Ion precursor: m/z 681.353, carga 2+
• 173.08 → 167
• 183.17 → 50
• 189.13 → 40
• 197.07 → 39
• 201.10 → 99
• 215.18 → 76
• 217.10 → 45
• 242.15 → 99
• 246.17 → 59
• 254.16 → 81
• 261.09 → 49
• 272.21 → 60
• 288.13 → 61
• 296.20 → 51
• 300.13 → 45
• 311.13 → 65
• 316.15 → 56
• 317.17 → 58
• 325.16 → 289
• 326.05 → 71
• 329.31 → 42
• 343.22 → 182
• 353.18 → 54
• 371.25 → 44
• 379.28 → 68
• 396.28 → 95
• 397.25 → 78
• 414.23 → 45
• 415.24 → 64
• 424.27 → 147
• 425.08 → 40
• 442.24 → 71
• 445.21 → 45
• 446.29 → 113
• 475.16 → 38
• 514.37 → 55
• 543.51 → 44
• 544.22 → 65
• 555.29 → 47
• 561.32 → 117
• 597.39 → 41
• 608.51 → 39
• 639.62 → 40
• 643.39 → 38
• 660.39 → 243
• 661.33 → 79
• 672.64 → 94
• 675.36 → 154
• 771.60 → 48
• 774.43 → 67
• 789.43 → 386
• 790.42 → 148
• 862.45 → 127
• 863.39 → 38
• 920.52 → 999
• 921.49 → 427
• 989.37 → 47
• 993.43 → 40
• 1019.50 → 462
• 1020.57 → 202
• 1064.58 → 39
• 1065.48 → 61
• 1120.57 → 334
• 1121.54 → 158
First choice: AGLTVMEVDEAVK
Confidence: 0.99
PTMs: none; Formula: C58H100N14O21S; Calculated monoisotopic mass: 1360.6908 Da; Explained intensity: 68%; Observed mass: 1360.691 Da
What each peak is:
- 246.17: y2
- 317.17: y3
- 446.29: y4
- 561.32: y5
- 660.39: y6
- 789.43: y7
- 920.52: y8
- 1019.50: y9
- 1120.57: y10
- 242.15: b3
- 343.22: b4
- 442.24: b5
- 300.13: y3-17
- 544.22: y5-17
- 643.39: y6-17
- 325.16: b4-18
- 424.27: b5-18
- 555.29: b6-18
- 414.23: a5
- 672.64: p-18(2+)
- 425.08: b5-18 13C
- 661.33: y6 13C
- 790.42: y7 13C
- 921.49: y8 13C
- 1020.57: y9 13C
- 1121.54: y10 13C

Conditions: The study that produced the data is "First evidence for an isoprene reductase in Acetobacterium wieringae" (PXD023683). Pooled cell aggregates bead-beaten, 30 kDa filter washed, FASP with DTT/iodoacetamide and trypsin; nanoLC C18 30 min gradient, Orbitrap Fusion Lumos positive ESI data-dependent acquisition, label-free. The sample: organism: enrichment culture (Acetobacterium wieringae and Comamonas sp.); material: cells; medium: H2/bicarbonate minimal medium; treatment: no isoprene; time: 10 days. Cleaved with trypsin. These are HCD spectra acquired on Orbitrap Fusion Lumos. The fragment scans are low resolution (about ±0.5 m/z).